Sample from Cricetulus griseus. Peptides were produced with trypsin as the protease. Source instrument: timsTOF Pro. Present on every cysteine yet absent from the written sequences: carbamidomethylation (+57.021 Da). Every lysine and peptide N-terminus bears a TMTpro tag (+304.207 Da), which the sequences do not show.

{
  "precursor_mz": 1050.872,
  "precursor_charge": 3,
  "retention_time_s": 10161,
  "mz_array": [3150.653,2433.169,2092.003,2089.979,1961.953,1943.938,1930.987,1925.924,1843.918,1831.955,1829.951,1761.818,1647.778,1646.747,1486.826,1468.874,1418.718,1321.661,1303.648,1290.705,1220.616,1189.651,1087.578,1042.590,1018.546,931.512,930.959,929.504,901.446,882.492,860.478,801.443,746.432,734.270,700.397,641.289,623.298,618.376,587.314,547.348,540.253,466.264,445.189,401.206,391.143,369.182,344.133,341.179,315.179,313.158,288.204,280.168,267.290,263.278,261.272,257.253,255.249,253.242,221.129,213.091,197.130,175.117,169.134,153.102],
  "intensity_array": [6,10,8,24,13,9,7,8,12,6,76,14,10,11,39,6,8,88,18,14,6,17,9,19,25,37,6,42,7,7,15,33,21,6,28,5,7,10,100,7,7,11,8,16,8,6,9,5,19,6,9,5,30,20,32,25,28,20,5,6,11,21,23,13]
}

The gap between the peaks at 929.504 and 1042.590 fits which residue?
The match is leucine or isoleucine (L/I): gap 113.086, residue mass 113.084.

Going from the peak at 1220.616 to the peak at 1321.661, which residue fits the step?
They sit 101.045 apart, and that matches threonine (T) (residue mass 101.048).

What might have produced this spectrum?
- ELAQNASSDTPMDPVTFIQTLPSDLR - very strong

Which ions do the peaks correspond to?
587.314,y5
1321.661,b10
1829.951,y16
929.504,y8
1486.826,y13
931.512,b6
801.443,y7
700.397,y6
1018.546,b7
169.134,int. PV-CO
746.432,b4
175.117,y1
1042.590,y9
1303.648,b10-H2O
1189.651,y10
860.478,b5
1290.705,y11
1761.818,b14
1961.953,b16
197.130,int. PV
1646.747,b13-H2O
2433.169,b20-H2O
1647.778,b13-NH3
618.376,b3
288.204,y2
1943.938,b16-H2O
1087.578,b8-H2O
1418.718,b11
2092.003,b17-NH3
391.143,int. SSDT
547.348,b2
1930.987,y17
1220.616,b9

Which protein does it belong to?
E3 ubiquitin-protein ligase HUWE1 (Huwe1, A0A9J7GK51), residues 3114 to 3139; it is shared, with other genes numbering 2.

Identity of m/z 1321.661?
m/z 1321.661 is assigned as b10, that is, the first 10 residues (ELAQNASSDT), charge 1+.

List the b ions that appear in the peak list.
b2, b3, b4, b5, b6, b7, b9, b10, b11, b14 and b16.